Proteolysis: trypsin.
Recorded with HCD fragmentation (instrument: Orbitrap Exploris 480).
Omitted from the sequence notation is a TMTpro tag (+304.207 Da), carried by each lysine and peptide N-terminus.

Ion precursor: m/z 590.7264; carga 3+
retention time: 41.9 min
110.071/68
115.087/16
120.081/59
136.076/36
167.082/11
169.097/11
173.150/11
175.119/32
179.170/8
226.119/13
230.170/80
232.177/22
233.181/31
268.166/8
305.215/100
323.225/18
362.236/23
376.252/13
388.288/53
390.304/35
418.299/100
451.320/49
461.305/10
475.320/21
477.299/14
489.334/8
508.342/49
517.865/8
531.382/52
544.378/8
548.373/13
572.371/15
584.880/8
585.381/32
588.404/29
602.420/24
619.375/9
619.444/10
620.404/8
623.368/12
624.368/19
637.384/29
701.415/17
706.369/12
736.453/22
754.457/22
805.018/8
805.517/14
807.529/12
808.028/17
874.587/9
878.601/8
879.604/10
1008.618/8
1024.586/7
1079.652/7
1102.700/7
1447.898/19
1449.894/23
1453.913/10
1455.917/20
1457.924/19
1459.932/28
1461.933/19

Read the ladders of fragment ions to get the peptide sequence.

For the precursor at m/z 590.7264 in charge state 3+, the neutral mass is 1769.157 Da.

From the C-terminus, the y series, with water plus one proton (19.018) as its origin:
y1 451.320: +432.302 = K(+304.21)
y2 508.342: +57.022 = G
y3 637.384: +129.042 = E
y4 736.453: +99.069 = V
Final y -> MH+: 1033.71 = residues not identified by this step

b ions in order from the N-terminus, measured from a proton (1.007):
b1 418.299: +417.292 = L/I with the terminal +304.21
b2 531.382: +113.083 = L/I
b3 602.420: +71.038 = A

From b 602.420, y 736.453 and the neutral mass: 432.30 = K(+304.21)

This spectrum was matched to LIAKVEGK, which has a computed mass of 1769.160 Da. The steps do not tell L from I, so the letters chosen there are not shown by the ladders.

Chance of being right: 99%
Explained peaks:
305.22,cleaved tag
390.30,a1
418.30,b1
451.32,y1
508.34,y2
517.87,b4 2+
531.38,b2
584.88,y5 2+
602.42,b3
619.38,y3-H2O
620.40,y6 2+
637.38,y3
736.45,y4